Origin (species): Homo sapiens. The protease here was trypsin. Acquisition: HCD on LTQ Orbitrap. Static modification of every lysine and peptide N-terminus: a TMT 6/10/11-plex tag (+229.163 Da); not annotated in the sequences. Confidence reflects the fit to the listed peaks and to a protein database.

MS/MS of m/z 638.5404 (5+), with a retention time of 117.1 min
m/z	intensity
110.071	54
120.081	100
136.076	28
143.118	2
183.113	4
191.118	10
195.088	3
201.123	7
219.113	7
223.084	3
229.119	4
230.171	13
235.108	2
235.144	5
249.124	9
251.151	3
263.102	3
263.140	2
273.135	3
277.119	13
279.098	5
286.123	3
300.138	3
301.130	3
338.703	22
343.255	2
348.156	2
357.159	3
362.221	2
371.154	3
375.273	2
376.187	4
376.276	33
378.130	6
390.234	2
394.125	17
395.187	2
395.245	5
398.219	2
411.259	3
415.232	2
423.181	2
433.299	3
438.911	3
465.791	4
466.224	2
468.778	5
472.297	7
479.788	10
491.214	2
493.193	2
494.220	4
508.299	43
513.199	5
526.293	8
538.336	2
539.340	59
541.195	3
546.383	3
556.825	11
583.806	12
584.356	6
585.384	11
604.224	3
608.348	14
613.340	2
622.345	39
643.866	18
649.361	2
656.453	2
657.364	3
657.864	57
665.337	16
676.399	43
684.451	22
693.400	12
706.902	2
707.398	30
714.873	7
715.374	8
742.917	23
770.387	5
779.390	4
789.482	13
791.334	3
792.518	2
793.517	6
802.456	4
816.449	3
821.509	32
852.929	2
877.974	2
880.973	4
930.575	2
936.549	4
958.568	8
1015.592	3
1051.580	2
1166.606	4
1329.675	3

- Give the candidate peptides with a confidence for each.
  LELVHHGPMAVAFEVYDDFLHYK - near certain

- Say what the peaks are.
  110.071 imm(H), 120.081 imm(F), 136.076 imm(Y), 191.118 internal-AF-CO, 195.088 internal-HG, 201.123 internal-EV-CO, 219.113 internal-AF, 229.119 internal-EV, 230.171 cleaved tag, 235.108 internal-DF-CO, 235.144 internal-VY-CO, 249.124 internal-FE-CO, 251.151 internal-LH, 263.102 internal-DF, 263.140 internal-VY, 273.135 internal-HY-CO, 277.119 internal-FE, 279.098 internal-YD, 286.123 internal-GPM, 300.138 internal-PMA, 301.130 internal-HY, 338.703 y3^2, 343.255 b1, 348.156 internal-AFE, 357.159 internal-GPMA, 376.187 internal-FEV, 376.276 y1, 378.130 internal-DDF, 394.125 internal-YDD, 395.245 y4^2, 398.219 internal-FLH, 411.259 b5^2, 415.232 b9^3, 423.181 internal-HGPM, 438.911 b10^3, 468.778 y5^2, 472.297 b2, 479.788 b6^2, 491.214 internal-DDFL, 493.193 internal-VYDD, 508.299 b7^2, 526.293 y6^2, 539.340 y2, 541.195 internal-YDDF, 556.825 b8^2, 583.806 y7^2, 585.384 b3, 613.340 b9-H2O^2, 622.345 b9^2, 656.453 a4, 657.864 b10^2, 665.337 y8^2, 676.399 y3, 684.451 b4, 707.398 b11^2, 714.873 y9^2, 715.374 y9^2 13C, 742.917 b12^2, 770.387 y10-H2O^2, 779.390 y10^2, 789.482 y4, 793.517 a5, 816.449 b13^2, 821.509 b5, 852.929 y11^2, 880.973 b14^2, 930.575 a6, 936.549 y5, 958.568 b6, 1015.592 b7, 1051.580 y6, 1166.606 y7, 1329.675 y8

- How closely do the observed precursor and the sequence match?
  The expected m/z is 638.5387, making the error +2.7 ppm.